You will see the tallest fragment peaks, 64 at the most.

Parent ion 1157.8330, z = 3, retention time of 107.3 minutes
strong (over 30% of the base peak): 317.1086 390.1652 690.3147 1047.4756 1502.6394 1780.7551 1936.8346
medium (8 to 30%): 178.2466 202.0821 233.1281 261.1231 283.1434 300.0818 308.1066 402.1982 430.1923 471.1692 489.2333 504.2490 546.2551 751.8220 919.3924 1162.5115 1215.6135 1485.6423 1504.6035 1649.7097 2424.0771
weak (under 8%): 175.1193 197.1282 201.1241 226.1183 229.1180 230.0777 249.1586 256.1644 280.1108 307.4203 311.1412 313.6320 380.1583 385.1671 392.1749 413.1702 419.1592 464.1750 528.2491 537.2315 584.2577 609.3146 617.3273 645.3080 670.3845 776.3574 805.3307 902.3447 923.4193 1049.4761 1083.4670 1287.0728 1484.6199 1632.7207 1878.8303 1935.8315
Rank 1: SNDIYFC(cam)FPYEVGVMFPNEDKNDGENQSR
Certainty: almost certain
Alternatives: none found
PTMs: carbamidomethylation on C7; Formula: C151H215N39O52S2; Calculated mass: 3470.4820 Da; Mass error: -1.4 ppm; Bond coverage: 14 of 28; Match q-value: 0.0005; From protein: Juvenile hormone esterase binding protein (g.13684, A0A1B6GAU0)
Assigned peaks: 175.1193 y1 | 201.1241 DI-CO internal | 202.0821 b2 | 229.1180 DI internal | 230.0777 ND internal | 233.1281 PY-CO internal | 256.1644 VGV internal | 261.1231 PY internal | 280.1108 FC(cam)-CO internal | 300.0818 b3-NH3 | 308.1066 FC(cam) internal | 317.1086 b3 | 390.1652 PYE internal | 402.1982 a4 | 413.1702 b4-NH3 | 430.1923 b4 | 471.1692 YFC(cam) internal | 489.2333 PYEV internal | 504.2490 y4 | 537.2315 FPYE internal | 546.2551 PYEVG internal | 690.3147 y6 | 751.8220 y13^2 | 805.3307 y7 | 902.3447 y8-NH3 | 919.3924 y8 | 1047.4756 y9 | 1162.5115 y10 | 1484.6199 b25^2 | 1502.6394 y13 | 1649.7097 y14 | 1780.7551 y15 | 1936.8346 y17

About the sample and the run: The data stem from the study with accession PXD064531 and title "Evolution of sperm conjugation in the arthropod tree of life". The sample: organism: Cuerna striata; material: spermatostyles (pooled from several males); extract: SDS-PAGE gel slice, in-gel tryptic digest; fraction: gel slice 4. Digested with trypsin. These spectra were measured on Orbitrap Fusion Lumos.